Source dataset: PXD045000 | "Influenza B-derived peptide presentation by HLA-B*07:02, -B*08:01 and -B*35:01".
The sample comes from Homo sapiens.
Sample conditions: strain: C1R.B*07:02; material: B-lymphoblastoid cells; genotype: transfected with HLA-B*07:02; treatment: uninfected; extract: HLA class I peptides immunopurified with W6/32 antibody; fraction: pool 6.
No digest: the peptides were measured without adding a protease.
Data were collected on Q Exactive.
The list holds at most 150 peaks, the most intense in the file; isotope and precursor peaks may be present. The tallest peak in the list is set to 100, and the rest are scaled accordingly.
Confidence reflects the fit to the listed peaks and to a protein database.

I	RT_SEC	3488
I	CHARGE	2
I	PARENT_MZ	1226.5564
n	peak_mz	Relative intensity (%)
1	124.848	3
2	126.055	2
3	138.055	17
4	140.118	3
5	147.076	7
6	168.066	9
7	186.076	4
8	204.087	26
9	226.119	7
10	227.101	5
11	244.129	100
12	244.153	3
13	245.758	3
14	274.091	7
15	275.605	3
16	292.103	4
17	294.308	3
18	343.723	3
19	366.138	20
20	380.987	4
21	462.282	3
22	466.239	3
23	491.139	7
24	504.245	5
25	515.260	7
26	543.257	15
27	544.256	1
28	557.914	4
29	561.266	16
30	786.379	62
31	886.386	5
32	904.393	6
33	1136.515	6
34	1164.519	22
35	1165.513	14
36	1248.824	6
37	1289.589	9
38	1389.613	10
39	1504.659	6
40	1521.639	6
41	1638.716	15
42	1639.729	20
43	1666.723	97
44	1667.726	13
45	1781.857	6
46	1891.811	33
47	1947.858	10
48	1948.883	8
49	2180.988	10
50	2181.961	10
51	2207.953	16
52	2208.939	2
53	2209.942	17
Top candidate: (pyro)-QPGYPHGPSPYPQGGYPQGPYPQ
Confidence: 0.90
Mods: cyclisation to pyroglutamate on the N-terminus
Precursor neutral mass: 2451.098 Da
Order not fixed by the main ion series: Q1-S9, P10-Y11, P12-Q13, G14-Y16, P17-Q18, P20-Y21
Peaks accounted for: y1 147.076, y2-H2O 226.119, y2-NH3 227.101, y2 244.129, y4 504.245, internal PYPQG 543.257, internal PYPQG isotope 544.256, y5 561.266, y7 786.379, b9-H2O 886.386, b9 904.393, a11 1136.515, b11 1164.519, b11 isotope 1165.513, b13 1389.613, b16 1666.723, b16 isotope 1667.726